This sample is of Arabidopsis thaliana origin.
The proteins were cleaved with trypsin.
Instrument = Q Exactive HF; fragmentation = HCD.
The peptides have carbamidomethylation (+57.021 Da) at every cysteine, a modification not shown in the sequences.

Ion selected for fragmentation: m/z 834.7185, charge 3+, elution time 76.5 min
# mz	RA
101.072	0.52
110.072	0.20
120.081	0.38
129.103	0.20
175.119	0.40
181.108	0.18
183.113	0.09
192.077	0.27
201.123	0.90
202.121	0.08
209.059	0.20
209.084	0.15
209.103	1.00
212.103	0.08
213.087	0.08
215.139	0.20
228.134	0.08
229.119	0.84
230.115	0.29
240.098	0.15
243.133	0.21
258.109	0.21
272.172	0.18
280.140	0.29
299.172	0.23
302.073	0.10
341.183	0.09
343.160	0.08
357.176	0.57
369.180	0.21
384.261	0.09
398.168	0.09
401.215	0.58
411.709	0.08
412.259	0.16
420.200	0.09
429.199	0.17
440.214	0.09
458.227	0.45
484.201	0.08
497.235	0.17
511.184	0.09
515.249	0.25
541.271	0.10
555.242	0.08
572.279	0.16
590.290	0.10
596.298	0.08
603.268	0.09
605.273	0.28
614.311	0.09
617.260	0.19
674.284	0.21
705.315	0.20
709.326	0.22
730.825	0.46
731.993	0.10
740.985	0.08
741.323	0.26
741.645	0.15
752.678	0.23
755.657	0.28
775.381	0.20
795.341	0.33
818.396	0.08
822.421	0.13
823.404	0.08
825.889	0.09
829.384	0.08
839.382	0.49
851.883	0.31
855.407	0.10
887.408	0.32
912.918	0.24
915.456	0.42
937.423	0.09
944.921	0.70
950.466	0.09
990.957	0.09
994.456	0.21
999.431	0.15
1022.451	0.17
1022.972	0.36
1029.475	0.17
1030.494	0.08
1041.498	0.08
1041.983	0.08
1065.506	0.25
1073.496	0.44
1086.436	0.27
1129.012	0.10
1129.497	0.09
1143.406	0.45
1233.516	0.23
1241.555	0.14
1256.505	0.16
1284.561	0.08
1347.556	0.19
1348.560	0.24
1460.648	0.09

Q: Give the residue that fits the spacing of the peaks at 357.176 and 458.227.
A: The spacing comes out at 101.051. That corresponds to threonine (T), residue mass 101.048.

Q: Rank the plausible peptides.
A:
#1 VEQTGVDALEINFSCPHGM[Oxidation]PER (prob. 0.99)

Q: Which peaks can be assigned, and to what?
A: 175.119 [y1]; 401.215 [y3]; 605.273 [y5]; 839.382 [y7]; 420.200 [y7^2+]; 999.431 [y8]; 1086.436 [y9]; 1233.516 [y10]; 617.260 [y10^2+]; 1347.556 [y11]; 674.284 [y11^2+]; 1460.648 [y12]; 730.825 [y12^2+]; 795.341 [y13^2+]; 851.883 [y14^2+]; 887.408 [y15^2+]; 944.921 [y16^2+]; 994.456 [y17^2+]; 1022.972 [y18^2+]; 1073.496 [y19^2+]; 229.119 [b2]; 357.176 [b3]; 458.227 [b4]; 515.249 [b5]; 614.311 [b6]; 541.271 [y5-64]; 775.381 [y7-64]; 1022.451 [y9-64]; 855.407 [y15-64^2+]; 912.918 [y16-64^2+]; 1041.498 [y19-64^2+]; 1129.012 [y20-17^2+]; 440.214 [b4-18]; 497.235 [b5-18]; 596.298 [b6-18]; 201.123 [a2]; 202.121 [QT-28 internal]; 212.103 [QT-18 internal]; 215.139 [LE-28 internal]; 228.134 [IN internal]; 230.115 [QT internal]; 240.098 [EQ-18 internal]; 243.133 [LE internal]; 258.109 [EQ internal]; 343.160 [GVDA internal]; 429.199 [DALE internal]; 101.072 [immonium Q]; 110.072 [immonium H]; 120.081 [immonium F]; 1348.560 [y11 M+1]

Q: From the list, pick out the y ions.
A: y1, y3, y5, y7, y8, y9, y10, y11, y12, y13, y14, y15, y16, y17, y18 and y19.

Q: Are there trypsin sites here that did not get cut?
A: Missed sites: 0.

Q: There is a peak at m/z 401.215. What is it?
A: m/z 401.215 is labelled y3, which refers to the last 3 residues (PER), charge 1+.

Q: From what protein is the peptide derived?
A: Dihydropyrimidine dehydrogenase (NADP(+)), chloroplastic (PYD1, Q9LVI9), residues 177 to 198; the same sequence is also encoded elsewhere (other genes: 1).